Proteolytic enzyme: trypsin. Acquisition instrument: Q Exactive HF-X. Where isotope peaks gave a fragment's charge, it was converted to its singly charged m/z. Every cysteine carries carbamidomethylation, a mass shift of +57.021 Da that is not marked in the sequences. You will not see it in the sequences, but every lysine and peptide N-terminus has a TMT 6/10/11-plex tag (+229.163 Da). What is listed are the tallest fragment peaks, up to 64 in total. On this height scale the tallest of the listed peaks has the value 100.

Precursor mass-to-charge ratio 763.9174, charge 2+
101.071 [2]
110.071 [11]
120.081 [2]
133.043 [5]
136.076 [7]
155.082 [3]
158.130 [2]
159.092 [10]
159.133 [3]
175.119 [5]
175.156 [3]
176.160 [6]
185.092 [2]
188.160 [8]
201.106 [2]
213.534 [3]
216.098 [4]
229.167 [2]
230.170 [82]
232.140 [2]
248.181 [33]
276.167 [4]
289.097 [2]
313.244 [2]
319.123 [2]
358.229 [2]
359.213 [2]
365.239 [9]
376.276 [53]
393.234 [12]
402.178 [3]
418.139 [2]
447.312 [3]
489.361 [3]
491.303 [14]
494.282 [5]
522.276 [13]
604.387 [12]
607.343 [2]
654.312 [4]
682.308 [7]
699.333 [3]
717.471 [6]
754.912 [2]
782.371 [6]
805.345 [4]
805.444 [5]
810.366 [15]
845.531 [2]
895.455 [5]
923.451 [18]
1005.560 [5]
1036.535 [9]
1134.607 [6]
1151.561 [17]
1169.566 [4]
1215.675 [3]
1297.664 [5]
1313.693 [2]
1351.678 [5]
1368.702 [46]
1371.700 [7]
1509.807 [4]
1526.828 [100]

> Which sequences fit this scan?
YECQLIDK
Reliability: 0.99
Runners-up: none found

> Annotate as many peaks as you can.
1526.83 = precursor, 230.17 = intact tag, 376.28 = y(1), 923.45 = b(5), 1151.56 = b(7), 810.37 = b(4), 491.30 = y(2), 522.28 = b(2), 604.39 = y(3), 393.23 = b(1), 365.24 = a(1), 1036.54 = b(6), 136.08 = imm Y, 682.31 = b(3), 717.47 = y(4), 1134.61 = y(7), 782.37 = a(4), 1005.56 = y(6), 895.46 = a(5), 494.28 = a(2), 133.04 = imm C(cam), 654.31 = a(3), 402.18 = internal CQL, 101.07 = imm Q, 754.91 = precursor-H2O(2+), 845.53 = y(5), 418.14 = internal ECQ

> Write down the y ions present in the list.
y1, y2, y3, y4, y5, y6 and y7.